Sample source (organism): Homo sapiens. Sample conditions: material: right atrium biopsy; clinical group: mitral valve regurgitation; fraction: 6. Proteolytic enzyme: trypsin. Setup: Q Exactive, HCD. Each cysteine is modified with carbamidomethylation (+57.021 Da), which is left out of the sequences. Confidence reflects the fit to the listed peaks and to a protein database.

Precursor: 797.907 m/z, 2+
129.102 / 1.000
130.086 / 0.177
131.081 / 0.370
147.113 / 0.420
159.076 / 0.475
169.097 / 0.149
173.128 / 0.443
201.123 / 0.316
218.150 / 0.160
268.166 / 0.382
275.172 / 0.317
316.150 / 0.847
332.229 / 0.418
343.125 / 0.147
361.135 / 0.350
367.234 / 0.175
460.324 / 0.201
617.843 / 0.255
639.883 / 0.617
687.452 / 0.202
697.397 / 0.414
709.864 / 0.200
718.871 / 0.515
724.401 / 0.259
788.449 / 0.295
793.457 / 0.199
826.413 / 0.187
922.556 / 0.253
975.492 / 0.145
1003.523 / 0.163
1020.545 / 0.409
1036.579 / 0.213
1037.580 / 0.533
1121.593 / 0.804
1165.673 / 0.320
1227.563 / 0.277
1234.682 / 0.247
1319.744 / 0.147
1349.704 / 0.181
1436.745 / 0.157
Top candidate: SASDLTW(diox)DNLKGKK, probability 90%
Modifications: dioxidation on W7
Share of listed intensity explained: 56%
Protein match: Serotransferrin (TF, P02787)
Location: 454-467
Neutral mass: 1593.799 Da
Order taken from the database: S1-A2, W7-D8, N9-L10, G12-K13
Peak annotations: 147.113 -> y(1)+ | 332.229 -> y(3)+ | 460.324 -> y(4)+ | 687.452 -> y(6)+ | 1020.545 -> y(8)+ | 1121.593 -> y(9)+ | 1234.682 -> y(10)+ | 617.843 -> y(10)++ | 1349.704 -> y(11)+ | 1436.745 -> y(12)+ | 718.871 -> y(12)++ | 159.076 -> b(2)+ | 361.135 -> b(4)+ | 129.102 -> y(1)-H2O+ | 130.086 -> y(1)-NH3+ | 1003.523 -> y(8)-NH3+ | 709.864 -> y(12)-H2O++ | 343.125 -> b(4)-H2O+ | 131.081 -> a(2)+ | 316.150 -> int(SDL)